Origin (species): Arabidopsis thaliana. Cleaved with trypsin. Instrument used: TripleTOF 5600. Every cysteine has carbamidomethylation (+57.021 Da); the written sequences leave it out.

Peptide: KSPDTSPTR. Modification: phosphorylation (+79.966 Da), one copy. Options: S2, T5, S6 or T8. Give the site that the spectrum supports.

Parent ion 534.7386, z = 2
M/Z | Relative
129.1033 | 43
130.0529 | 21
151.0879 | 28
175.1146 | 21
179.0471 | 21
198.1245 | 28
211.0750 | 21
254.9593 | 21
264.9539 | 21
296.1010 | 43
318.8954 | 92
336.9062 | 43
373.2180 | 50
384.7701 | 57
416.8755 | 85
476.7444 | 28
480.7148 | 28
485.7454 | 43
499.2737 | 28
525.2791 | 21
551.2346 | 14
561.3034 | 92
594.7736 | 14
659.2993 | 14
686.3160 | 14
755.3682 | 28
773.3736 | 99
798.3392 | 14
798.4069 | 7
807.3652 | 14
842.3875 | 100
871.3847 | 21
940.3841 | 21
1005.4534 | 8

Site: S2. Peptide: KS(ph)PDTSPTR. When tested against b2+ at 296.1010, y5+ at 561.3034 and y7+ at 773.3736, the placement at S2 holds and the placement at T5 does not. The ion evidence from b2+ at 296.1010, y5+ at 561.3034 and y7+ at 773.3736 matches a modified S2 and not a modification on S6. Judged by y3+ at 373.2180, y5+ at 561.3034 and y7+ at 773.3736, the fit is to S2 and not to T8.

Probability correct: 99%
Peak annotations:
y3+: 373.2180
y5+: 561.3034
y7+: 773.3736
y8+: 940.3841
b2+: 296.1010
y6-NH3+: 659.2993
y7-H2O+: 755.3682
y8-H3PO4+: 842.3875
b2-H3PO4+: 198.1245
prec-H3PO4++: 485.7454